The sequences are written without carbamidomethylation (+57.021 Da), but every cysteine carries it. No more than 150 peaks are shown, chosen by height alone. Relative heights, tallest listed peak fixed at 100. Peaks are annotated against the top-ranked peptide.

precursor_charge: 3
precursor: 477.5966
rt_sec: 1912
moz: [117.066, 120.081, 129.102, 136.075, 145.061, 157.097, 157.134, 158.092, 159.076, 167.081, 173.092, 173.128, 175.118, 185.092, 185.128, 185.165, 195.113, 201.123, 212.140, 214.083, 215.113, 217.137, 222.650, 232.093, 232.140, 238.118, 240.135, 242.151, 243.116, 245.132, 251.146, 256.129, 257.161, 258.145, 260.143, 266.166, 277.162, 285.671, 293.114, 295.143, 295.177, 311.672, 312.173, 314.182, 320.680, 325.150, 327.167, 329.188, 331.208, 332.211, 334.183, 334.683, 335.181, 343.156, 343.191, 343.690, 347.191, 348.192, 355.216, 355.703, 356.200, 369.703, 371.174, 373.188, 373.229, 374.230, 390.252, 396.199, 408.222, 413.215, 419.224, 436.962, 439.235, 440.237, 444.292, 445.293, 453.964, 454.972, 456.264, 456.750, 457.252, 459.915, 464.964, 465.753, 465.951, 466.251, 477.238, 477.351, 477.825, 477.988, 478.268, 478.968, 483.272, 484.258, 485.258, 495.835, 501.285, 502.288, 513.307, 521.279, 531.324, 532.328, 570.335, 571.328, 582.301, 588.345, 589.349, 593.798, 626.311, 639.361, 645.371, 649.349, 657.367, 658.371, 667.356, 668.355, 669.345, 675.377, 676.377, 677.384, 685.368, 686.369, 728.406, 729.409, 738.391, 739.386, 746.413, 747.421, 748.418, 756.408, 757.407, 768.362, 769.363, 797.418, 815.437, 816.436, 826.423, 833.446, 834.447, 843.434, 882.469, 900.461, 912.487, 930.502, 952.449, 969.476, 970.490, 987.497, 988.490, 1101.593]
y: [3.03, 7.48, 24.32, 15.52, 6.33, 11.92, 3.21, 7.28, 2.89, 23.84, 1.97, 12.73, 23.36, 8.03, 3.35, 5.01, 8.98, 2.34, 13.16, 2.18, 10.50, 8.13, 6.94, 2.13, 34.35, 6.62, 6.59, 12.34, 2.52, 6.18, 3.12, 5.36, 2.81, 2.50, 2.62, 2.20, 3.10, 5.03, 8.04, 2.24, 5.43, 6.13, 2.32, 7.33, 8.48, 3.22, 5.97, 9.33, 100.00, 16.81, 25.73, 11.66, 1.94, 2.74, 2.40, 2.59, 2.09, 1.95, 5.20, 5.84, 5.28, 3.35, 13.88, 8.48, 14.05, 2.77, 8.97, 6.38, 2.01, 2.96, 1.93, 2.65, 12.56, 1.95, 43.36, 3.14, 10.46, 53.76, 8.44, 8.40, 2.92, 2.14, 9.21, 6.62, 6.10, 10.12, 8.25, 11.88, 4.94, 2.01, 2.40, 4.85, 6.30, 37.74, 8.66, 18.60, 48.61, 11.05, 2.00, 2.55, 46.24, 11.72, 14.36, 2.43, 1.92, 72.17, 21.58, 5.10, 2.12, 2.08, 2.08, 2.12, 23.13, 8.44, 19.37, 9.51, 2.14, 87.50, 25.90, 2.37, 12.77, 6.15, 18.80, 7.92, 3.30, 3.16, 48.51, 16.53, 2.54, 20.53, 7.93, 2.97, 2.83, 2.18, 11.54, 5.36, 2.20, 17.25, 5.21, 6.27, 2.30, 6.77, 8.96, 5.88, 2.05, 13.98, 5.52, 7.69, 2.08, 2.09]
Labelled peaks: 175.12 y1; 232.14 y2; 331.21 y3; 444.29 y4; 222.65 y4^2+; 531.32 y5; 266.17 y5^2+; 588.35 y6; 675.38 y7; 746.41 y8; 833.45 y9; 930.50 y10; 465.75 y10^2+; 260.14 b2; 373.23 b3; 501.29 b4; 251.15 b4^2+; 685.37 b6; 343.19 b6^2+; 756.41 b7; 843.43 b8; 900.46 b9; 987.50 b10; 158.09 y1-NH3; 215.11 y2-NH3; 314.18 y3-NH3; 257.16 y5-H2O^2+; 570.34 y6-H2O; 285.67 y6-H2O^2+; 657.37 y7-H2O; 329.19 y7-H2O^2+; 728.41 y8-H2O; 815.44 y9-H2O; 408.22 y9-H2O^2+; 912.49 y10-H2O; 456.75 y10-H2O^2+; 243.12 b2-NH3; 355.22 b3-H2O; 356.20 b3-NH3; 483.27 b4-H2O; 484.26 b4-NH3; 667.36 b6-H2O; 334.18 b6-H2O^2+; 738.39 b7-H2O; 369.70 b7-H2O^2+; 413.22 b8-H2O^2+; 969.48 b10-H2O; 117.07 int SG-CO; 129.10 int VG-CO; 145.06 int SG; 157.10 int VG; 159.08 int SA; 167.08 int PS-H2O; 173.13 int SL-CO; 185.09 int PS; 201.12 int SL; 214.08 int SGS-H2O; 217.14 int MI-CO; 232.09 int SGS; 238.12 int PSA-H2O; 240.14 int GSL-H2O; 242.15 int IQ; 245.13 int MI; 256.13 int PSA; 258.15 int GSL; 373.19 int MIQ; 332.21 y3 13C; 334.68 b6-H2O^2+ 13C; 374.23 b3 13C; 445.29 y4 13C; 457.25 y10-H2O^2+ 13C; 485.26 b4-NH3 13C; 502.29 b4 13C; 532.33 y5 13C; 589.35 y6 13C; 658.37 y7-H2O 13C; 668.36 b6-H2O 13C; 676.38 y7 13C; 677.38 y7 13C2; 686.37 b6 13C; 729.41 y8-H2O 13C; 747.42 y8 13C; 748.42 y8 13C2; 757.41 b7 13C; 816.44 y9-H2O 13C; 834.45 y9 13C
Best candidate: KMIQPSASGSLVGR
Match confidence: secure, 99%
PTMs: none
Error: -2.2 ppm
Intensity explained: 77%
Bonds covered: 12 of 13
Source protein: Geminin (GMNN, O75496)
Species: Homo sapiens
Observed mass: 1429.768 Da
Residues whose order the peaks leave open: K1-M2

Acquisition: Source organism: Homo sapiens. Fragmentation type: HCD.